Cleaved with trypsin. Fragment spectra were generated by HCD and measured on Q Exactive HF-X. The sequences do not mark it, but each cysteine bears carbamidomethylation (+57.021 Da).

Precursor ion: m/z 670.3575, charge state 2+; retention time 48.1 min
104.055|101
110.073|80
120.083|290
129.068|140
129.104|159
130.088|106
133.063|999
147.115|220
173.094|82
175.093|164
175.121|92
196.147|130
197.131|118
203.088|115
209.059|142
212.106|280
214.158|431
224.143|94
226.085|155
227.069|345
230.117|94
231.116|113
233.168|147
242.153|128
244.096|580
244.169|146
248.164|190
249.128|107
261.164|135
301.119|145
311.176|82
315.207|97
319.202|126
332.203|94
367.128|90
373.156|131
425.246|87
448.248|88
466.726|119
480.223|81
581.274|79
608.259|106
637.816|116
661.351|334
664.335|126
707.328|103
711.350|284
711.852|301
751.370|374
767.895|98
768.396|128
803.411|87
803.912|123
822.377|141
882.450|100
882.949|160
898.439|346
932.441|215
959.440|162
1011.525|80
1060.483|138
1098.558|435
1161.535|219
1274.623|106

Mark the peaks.
175.121: y1, 664.335: y6, 751.370: y7, 898.439: y8, 1011.525: y9, 1098.558: y10, 242.153: b2, 224.143: b2-H2O, 311.176: b3-H2O, 425.246: b4-NH3, 214.158: a2, 661.351: p-H2O++, 120.083: Imm-F

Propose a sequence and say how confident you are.
QISLFSATTSER
ID confidence: 99%

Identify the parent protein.
ATP-dependent helicase (BTBSAS_10292, A0A1D2L254, Brochothrix thermosphacta), residues 172 to 183.

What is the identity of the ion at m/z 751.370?
The ion observed at m/z 751.370 is y7. It represents the last 7 residues (SATTSER), charge 1+.

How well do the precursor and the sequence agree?
Using the theoretical m/z of 670.3462, one obtains an error of +16.8 ppm.